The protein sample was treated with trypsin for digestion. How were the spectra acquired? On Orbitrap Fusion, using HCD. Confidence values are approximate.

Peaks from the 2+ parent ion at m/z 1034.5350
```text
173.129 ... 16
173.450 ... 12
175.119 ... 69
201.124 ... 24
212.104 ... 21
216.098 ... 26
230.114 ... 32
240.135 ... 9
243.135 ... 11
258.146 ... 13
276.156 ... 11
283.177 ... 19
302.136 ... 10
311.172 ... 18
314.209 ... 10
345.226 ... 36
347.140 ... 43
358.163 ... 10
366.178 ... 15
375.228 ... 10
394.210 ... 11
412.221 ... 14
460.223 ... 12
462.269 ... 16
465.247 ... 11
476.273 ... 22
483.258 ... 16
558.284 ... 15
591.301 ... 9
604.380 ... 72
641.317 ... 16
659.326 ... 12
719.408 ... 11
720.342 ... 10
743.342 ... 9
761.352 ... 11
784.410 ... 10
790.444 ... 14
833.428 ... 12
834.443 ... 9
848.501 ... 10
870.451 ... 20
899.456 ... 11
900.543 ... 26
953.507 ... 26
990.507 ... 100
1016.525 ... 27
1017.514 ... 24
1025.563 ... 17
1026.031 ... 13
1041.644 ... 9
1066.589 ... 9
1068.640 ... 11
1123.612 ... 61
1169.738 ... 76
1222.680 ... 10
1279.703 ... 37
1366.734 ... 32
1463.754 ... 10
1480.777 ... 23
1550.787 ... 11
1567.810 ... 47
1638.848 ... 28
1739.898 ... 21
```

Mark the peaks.
y(1) +R	175.119
y(4) +STV	462.269
y(5) +K(+14.02)	604.380
y(6) +D	719.408
y(7) +A	790.444
y(8) +Y	953.507
y(9) +L	1066.589
y(10) +G	1123.612
y(11) +V	1222.680
y(12) +G	1279.703
y(13) +S	1366.734
y(14) +N	1480.777
y(15) +S	1567.810
y(15)++	784.410
y(16) +A	1638.848
y(17) +T	1739.898
y(17)++	870.451
b(3) +AGT	230.114
y(14)-NH3	1463.754
y(15)-NH3	1550.787
y(20)-NH3++	990.507
b(3)-H2O	212.104
b(4)-H2O	311.172
b(5)-H2O	412.221
b(6)-H2O	483.258
p-NH3++	1026.031
TV-CO internal	173.129
TV internal	201.124
DK(+14.02) internal	258.146

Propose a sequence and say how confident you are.
AGTVTASNSGVGLYADK(+14.02)STVR
Conf.: 90%

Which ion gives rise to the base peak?
m/z 990.507 is identified as y(20)-NH3++, representing the last 20 residues (GTVTASNSGVGLYADKSTVR), charge 2+ after loss of ammonia.